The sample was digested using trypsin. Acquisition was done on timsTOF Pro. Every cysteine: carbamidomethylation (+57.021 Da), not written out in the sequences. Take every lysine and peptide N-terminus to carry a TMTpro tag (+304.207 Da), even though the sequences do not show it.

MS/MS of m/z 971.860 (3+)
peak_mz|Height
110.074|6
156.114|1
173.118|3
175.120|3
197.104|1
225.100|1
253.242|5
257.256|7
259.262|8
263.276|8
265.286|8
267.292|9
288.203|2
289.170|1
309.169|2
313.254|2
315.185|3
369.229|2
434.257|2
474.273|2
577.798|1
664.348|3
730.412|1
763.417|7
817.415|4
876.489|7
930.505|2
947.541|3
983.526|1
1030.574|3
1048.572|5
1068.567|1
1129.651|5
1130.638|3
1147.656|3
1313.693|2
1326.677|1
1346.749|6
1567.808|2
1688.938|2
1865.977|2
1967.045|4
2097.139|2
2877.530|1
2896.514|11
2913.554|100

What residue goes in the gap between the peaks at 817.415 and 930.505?
The peaks are 113.090 apart, matching leucine or isoleucine (L/I) with residue mass 113.084.

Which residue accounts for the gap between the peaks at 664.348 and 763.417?
Gap of 99.069 observed, consistent with residue mass 99.068 for valine (V).

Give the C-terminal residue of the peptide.
Residue: arginine (R).

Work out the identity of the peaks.
y1: 175.120
y2: 288.203
y4: 474.273
y7: 817.415
y8: 930.505
y10^2: 577.798
y12: 1326.677
y14: 1567.808
y17: 1865.977
y18: 1967.045
b1: 434.257
b3: 664.348
b4: 763.417
b5: 876.489
b6: 947.541
b7: 1048.572
b8: 1147.656
b10: 1346.749
b13: 1688.938
b17: 2097.139
b22^2: 1313.693
b7-18: 1030.574
b8-18: 1129.651
b16-18^2: 983.526
precursor: 2913.554
immonium H: 110.074

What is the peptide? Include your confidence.
EETVLATVQALQTASHLSQQADLR (0.99)

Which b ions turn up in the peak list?
b1, b3, b4, b5, b6, b7, b8, b10, b13, b17 and b22.